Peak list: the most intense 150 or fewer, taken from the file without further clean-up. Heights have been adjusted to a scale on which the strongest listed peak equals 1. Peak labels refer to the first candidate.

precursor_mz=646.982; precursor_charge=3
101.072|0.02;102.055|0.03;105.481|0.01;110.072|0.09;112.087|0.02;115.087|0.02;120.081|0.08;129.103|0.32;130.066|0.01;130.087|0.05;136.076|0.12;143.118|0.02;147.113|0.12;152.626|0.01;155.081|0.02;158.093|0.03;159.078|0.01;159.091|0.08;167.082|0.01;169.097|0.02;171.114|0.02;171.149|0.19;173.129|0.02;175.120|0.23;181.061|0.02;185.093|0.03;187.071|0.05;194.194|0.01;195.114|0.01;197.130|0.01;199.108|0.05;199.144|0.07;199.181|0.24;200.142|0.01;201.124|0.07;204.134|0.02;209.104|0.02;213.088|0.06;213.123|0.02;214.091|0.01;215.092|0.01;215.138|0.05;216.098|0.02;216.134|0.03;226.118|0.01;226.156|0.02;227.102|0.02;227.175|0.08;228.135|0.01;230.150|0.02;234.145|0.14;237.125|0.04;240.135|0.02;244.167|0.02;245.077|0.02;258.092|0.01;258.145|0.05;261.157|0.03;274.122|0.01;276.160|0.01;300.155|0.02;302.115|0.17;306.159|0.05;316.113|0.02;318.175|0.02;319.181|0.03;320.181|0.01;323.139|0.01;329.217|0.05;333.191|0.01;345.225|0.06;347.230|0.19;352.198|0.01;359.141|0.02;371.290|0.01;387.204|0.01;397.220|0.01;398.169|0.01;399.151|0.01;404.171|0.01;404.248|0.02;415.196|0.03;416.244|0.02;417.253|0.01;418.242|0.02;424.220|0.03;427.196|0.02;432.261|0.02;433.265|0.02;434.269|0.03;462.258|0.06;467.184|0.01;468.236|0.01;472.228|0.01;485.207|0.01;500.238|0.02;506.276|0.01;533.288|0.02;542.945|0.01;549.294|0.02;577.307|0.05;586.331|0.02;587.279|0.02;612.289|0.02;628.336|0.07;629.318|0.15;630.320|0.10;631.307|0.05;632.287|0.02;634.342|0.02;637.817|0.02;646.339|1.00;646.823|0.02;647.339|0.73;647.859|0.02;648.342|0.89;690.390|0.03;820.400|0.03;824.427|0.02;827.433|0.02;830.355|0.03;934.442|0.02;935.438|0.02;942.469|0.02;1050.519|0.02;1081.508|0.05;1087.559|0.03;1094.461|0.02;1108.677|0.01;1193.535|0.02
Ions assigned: 147.113 = y1+ +K; 404.248 = y3+ +KE; 533.288 = y4+ +E; 634.342 = y5+ +T; 820.400 = y7+ +GE; 934.442 = y8+ +N; 1081.508 = y9+ +F; 227.175 = b2+ +IL; 129.103 = y1-H2O+; 130.087 = y1-NH3+; 258.145 = y2-H2O+; 130.066 = y2-NH3++; 199.181 = a2+; 102.055 = imm E; 120.081 = imm F; 935.438 = y8+ M+1
Peptide candidates:
- ILADETSQFNGETEKEK - confident
Explained intensity: 15%; Protein match: 1,3-beta-glucan synthase (do, Q7S0A7); Position in protein: 943-959; Organism: Neurospora crassa

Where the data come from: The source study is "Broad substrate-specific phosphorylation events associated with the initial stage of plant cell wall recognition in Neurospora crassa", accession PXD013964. Source species: Neurospora crassa. Sample details: strain: FGSC 2489; genotype: wild type; medium: Vogel's salts, pre-grown on 2% sucrose; treatment: D-galacturonic acid + L-rhamnose; dose: 1 mM each; time: 2 minute. Proteins were proteolysed with trypsin. Instrument: Q Exactive.